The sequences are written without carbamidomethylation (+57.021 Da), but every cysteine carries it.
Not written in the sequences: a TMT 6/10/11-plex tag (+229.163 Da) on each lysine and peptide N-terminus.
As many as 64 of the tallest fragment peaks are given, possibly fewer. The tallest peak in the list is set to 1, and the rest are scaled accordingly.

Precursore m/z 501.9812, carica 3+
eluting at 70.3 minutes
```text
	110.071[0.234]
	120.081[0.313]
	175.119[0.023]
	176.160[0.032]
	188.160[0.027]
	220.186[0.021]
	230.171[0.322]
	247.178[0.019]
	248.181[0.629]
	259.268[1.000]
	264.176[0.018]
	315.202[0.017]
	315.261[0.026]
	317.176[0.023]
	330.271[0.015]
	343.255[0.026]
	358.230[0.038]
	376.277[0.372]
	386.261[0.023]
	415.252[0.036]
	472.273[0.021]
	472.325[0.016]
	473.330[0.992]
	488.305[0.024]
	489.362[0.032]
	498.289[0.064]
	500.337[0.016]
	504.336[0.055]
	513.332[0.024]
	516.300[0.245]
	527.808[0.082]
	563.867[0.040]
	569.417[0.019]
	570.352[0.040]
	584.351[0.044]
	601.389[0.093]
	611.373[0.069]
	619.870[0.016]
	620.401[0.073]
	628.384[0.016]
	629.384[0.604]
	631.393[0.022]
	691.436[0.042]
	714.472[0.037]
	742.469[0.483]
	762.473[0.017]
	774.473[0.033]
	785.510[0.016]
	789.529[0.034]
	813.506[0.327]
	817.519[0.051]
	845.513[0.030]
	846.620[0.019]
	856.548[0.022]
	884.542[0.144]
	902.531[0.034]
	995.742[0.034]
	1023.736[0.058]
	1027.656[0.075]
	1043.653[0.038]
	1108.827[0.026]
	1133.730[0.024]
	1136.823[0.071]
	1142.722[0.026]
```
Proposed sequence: QGTILAAFPK (near certain, 99%)
Precursor mass error: -0.6 ppm; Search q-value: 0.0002; Species: Bacillus subtilis; Precursor neutral mass: 1502.922 Da; Order not fixed by the main ion series: none
Matched peaks:
| m/z | ion |
|---|---|
| 376.28 | y1 |
| 473.33 | y2 |
| 620.40 | y3 |
| 691.44 | y4 |
| 762.47 | y5 |
| 358.23 | b1 |
| 415.25 | b2 |
| 516.30 | b3 |
| 629.38 | b4 |
| 742.47 | b5 |
| 813.51 | b6 |
| 884.54 | b7 |
| 498.29 | b3-H2O |
| 611.37 | b4-H2O |
| 488.31 | a3 |
| 601.39 | a4 |
| 714.47 | a5 |
| 785.51 | a6 |
| 856.55 | a7 |
| 120.08 | Imm-F |
| 230.17 | whole tag |

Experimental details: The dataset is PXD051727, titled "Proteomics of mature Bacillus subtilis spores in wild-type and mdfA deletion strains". The sample comes from Bacillus subtilis PY79. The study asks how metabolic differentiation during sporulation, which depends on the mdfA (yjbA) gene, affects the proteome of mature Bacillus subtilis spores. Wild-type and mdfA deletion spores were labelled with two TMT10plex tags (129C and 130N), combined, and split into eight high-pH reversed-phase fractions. Sample conditions: strain: PY79; material: mature spores; extract: high pH reversed-phase peptide fraction; fraction: 8. For digestion, trypsin was used. The measurements were made on Orbitrap Fusion.